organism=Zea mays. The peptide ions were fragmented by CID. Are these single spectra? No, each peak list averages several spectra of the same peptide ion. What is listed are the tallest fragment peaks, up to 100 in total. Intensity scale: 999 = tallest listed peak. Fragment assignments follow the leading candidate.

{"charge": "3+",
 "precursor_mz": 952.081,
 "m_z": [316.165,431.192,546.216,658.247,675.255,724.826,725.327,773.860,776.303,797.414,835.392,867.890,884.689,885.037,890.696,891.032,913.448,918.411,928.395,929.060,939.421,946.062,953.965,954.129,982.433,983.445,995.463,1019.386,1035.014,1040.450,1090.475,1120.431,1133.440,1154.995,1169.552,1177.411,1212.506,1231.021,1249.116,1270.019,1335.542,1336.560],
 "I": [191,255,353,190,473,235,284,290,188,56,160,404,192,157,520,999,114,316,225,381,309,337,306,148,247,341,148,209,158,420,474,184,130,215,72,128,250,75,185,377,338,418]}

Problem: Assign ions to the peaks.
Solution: y7 (797.41), y10 (1169.55), y13^2+ (773.86), y15^2+ (867.89), y16^2+ (918.41), y17^2+ (982.43), y19^2+ (1090.48), y20^2+ (1155.00), y21^2+ (1212.51), y22^2+ (1270.02), y23^2+ (1335.54), y23^3+ (890.70), y24^3+ (928.40), b3 (316.17), b4 (431.19), b5 (546.22), b6 (675.26), b7 (776.30), b9 (1019.39), b10 (1120.43), b20^2+ (1133.44), precursor-H2O^3+ (946.06), y23^3+ isotope (891.03)

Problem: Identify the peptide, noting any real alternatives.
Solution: ALMDDETDQTGMVDYAWDHAVISDR (prob. 99%)